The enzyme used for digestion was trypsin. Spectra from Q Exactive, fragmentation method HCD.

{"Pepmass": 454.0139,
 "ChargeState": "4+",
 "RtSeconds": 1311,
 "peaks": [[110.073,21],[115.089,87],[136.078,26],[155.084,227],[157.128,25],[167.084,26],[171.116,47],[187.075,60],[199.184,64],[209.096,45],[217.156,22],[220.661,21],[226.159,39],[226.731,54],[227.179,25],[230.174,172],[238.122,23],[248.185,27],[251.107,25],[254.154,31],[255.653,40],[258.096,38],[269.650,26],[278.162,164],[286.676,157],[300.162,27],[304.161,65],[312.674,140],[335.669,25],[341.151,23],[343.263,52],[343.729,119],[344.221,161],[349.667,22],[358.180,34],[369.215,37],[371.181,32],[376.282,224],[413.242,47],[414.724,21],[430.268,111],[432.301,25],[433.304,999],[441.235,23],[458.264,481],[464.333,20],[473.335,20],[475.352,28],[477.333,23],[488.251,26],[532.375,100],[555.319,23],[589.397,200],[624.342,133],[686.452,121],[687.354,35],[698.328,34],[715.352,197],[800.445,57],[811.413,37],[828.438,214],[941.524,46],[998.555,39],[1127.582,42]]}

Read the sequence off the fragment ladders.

At charge 4+, a precursor m/z of 454.0139 gives a neutral mass of 1812.026 Da.

y ladder from the C-terminus, baseline water + proton = 19.018:
y1 376.282: +357.264 = K(+229.16)
y2 433.304: +57.022 = G
y3 532.375: +99.071 = V
y4 589.397: +57.022 = G
y5 686.452: +97.055 = P
MH+ minus the last y ion: 1126.58 = unidentified residues

b ladder, starting at 1.007 for a proton, read from the N-terminus:
b1 344.221: +343.214 = N with the terminal +229.16
b2 458.264: +114.043 = N
b3 555.319: +97.055 = P
b4 715.352: +160.033 = C(+57.02)
b5 828.438: +113.086 = L/I
b6 941.524: +113.086 = L/I
b7 998.555: +57.031 = G
b8 1127.582: +129.027 = E

This spectrum was matched to [TMT6plex]-NNPC[Carbamidomethyl]LIGEPGVGK[TMT6plex], which has a computed mass of 1811.997 Da. The ladders do not distinguish L from I.

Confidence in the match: secure
Annotated peaks:
155.084 → internal PG
171.116 → internal IG
187.075 → internal GE
199.184 → internal LI-CO
217.156 → y2²⁺
227.179 → internal LI
230.174 → cleaved tag
254.154 → internal PGV
258.096 → internal PC[Carbamidomethyl]
300.162 → internal IGE
341.151 → internal GEPG
343.729 → y5²⁺
344.221 → b1
371.181 → internal PC[Carbamidomethyl]L
376.282 → y1
413.242 → internal LIGE
430.268 → a2
433.304 → y2
441.235 → b2-NH3
458.264 → b2
532.375 → y3
555.319 → b3
589.397 → y4
686.452 → y5
687.354 → a4
698.328 → b4-NH3
715.352 → b4
800.445 → a5
811.413 → b5-NH3
828.438 → b5
941.524 → b6
998.555 → b7
1127.582 → b8